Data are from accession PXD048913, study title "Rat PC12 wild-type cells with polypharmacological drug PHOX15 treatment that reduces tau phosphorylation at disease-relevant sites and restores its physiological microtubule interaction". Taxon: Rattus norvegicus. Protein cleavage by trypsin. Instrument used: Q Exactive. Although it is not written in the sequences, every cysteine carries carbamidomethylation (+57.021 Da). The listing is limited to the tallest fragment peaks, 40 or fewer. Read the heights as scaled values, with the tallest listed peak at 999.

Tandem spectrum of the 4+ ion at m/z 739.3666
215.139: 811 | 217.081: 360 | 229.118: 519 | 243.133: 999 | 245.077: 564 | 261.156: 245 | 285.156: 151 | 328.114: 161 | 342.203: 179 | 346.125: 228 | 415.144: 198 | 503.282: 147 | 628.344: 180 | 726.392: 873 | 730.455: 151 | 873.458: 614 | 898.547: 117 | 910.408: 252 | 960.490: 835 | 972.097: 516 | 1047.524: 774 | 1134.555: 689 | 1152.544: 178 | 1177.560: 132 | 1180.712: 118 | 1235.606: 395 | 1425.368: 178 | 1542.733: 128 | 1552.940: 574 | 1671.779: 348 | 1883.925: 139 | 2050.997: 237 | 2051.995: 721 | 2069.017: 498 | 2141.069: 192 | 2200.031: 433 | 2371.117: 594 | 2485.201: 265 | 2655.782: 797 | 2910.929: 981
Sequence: LEVELGNMQGLVEDFKNKYEDEINK
Certainty: 0.99
Error: -0.2 ppm | Explained intensity: 45% | Backbone bonds with an ion: 12 of 24 | Source protein: Keratin, type II cytoskeletal 8 (Krt8, Q10758) | Protein positions: 161-185 | Taxon: Rattus norvegicus | Residues the ladder does not order: L1-E2, E4-L5, G6-N7, Q9-G10, L11-V12, D14-K16, N17-K18, Y19-D21, E22-I23, N24-K25
Assignments: 261.156 y_2 +NK, 503.282 y_4 +EI, 910.408 y_7 +YED, 1152.544 y_9 +NK, 1542.733 y_12 +DFK, 1671.779 y_13 +E, 1883.925 y_15 +LV, 2069.017 y_17 +QG, 2200.031 y_18 +M, 2371.117 y_20 +GN, 243.133 b_2 +LE, 342.203 b_3 +V, 1134.555 y_9-H2O, 2050.997 y_17-H2O, 2051.995 y_17-NH3, 1177.560 y_20-NH3 2+, 215.139 a_2, 229.118 internal EV, 285.156 internal LGN
Probably co-isolated: DETSSSFGSFFLR (2+), giving 245.077 b_2, 346.125 b_3, 726.392 y_6, 873.458 y_7, 960.490 y_8, 1047.524 y_9, 1235.606 y_11